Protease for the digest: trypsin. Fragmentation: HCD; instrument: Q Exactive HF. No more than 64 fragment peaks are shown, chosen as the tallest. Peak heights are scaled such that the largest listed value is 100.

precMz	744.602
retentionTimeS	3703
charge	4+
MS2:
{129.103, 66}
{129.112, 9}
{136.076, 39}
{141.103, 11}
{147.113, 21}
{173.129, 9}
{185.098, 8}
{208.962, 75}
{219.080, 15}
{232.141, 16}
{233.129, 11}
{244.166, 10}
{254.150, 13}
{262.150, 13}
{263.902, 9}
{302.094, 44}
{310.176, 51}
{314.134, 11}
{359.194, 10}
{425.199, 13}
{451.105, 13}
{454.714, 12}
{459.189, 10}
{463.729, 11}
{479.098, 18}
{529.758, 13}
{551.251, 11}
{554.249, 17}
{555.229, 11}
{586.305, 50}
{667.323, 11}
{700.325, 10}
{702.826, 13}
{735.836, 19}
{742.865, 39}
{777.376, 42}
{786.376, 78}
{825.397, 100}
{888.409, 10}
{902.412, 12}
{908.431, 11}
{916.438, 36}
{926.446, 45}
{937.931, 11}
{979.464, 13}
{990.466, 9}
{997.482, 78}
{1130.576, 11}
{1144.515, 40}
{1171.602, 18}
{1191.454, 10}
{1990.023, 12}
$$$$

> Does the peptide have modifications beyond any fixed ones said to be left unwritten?
Yes. Present: oxidation on M17.

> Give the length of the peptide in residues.
It contains 26 residues.

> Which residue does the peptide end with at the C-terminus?
Lysine, written K.

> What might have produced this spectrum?
KTEQVKDNDLPTDSPYM[Oxidation]ATGTLEDYK, very high

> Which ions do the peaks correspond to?
129.103 is y1-H2O; 136.076 is Imm-Y; 147.113 is y1; 219.080 is internal-M[Oxidation]A; 310.176 is y2; 314.134 is internal-PTD; 359.194 is b3; 425.199 is y3; 454.714 is y8-H2O 2+; 463.729 is y8 2+; 529.758 is b9 2+; 554.249 is y4; 586.305 is b10 2+; 667.323 is y5; 702.826 is y12 2+; 742.865 is b13 2+; 777.376 is b14-H2O 2+; 786.376 is b14 2+; 825.397 is y7; 908.431 is y8-H2O; 916.438 is b16 2+; 926.446 is y8; 979.464 is y9-H2O; 997.482 is y9; 1144.515 is y10; 1171.602 is b10

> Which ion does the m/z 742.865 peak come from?
Ion: b13 2+. m/z: 742.865. Corresponds to the first 13 residues (KTEQVKDNDLPTD), charge 2+.

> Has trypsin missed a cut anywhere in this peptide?
Yes: after K1 and K6 (2 in all).